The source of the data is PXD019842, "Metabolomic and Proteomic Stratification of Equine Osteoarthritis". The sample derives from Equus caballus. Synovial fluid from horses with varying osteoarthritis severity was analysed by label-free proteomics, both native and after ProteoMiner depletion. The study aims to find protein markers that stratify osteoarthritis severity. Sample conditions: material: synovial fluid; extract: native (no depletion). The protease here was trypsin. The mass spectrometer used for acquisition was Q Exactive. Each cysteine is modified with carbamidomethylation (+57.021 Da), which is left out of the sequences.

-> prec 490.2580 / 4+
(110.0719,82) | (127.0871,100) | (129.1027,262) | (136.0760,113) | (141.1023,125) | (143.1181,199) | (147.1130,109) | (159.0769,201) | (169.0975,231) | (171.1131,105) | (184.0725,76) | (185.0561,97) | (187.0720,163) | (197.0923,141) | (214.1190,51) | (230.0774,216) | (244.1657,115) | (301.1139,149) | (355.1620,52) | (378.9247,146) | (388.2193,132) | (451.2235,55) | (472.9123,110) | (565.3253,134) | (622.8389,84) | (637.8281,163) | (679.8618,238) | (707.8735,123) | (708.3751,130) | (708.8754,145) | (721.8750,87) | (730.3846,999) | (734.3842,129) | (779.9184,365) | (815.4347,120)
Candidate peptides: not identified
Measured neutral mass: 1957.003 Da